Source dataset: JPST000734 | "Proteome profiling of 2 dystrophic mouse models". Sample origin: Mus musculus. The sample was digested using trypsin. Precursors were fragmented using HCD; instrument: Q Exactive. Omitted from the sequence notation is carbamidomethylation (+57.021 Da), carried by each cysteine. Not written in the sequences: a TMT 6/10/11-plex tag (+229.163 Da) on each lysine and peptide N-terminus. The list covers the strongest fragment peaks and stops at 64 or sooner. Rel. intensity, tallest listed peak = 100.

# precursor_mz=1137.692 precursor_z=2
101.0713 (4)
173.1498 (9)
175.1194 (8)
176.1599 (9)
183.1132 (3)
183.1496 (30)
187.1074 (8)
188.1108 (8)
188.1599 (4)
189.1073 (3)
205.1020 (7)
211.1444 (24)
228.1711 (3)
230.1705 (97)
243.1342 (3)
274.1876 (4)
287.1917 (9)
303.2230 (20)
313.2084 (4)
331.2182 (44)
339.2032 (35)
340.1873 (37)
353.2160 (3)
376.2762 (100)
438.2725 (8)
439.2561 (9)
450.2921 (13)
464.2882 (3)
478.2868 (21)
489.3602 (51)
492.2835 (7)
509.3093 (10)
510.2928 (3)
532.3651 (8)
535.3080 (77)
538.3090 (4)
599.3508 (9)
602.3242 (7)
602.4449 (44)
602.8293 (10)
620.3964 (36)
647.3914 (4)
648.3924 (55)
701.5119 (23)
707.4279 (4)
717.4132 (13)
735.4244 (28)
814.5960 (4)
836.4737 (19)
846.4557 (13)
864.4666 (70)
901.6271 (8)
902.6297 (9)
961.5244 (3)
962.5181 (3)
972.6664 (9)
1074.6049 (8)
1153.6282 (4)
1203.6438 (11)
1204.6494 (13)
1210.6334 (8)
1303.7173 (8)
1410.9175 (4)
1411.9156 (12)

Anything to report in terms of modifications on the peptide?
No, there is none to report.

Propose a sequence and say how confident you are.
TFGISEPLEVASIVIIK
Confidence: near certain
Alternative assignments: none

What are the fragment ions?
  183.15 PL-28 internal
  211.14 PL internal
  230.17 intact tag
  243.13 LE internal
  303.22 a1
  331.22 b1
  340.19 EPL internal
  376.28 y1
  439.26 PLEV internal
  450.29 a2
  478.29 b2
  489.36 y2
  510.29 PLEVA internal
  535.31 b3
  602.44 y3
  620.40 a4
  648.39 b4
  701.51 y4
  707.43 a5
  717.41 b5-18
  735.42 b5
  814.60 y5
  836.47 a6
  846.46 b6-18
  864.47 b6
  901.63 y6
  902.63 y6+i
  961.52 b7
  972.67 y7
  1074.60 b8
  1203.64 b9
  1204.65 b9+i
  1410.92 y11

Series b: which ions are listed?
b1, b2, b3, b4, b5, b6, b7, b8 and b9.

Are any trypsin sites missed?
Count: 0.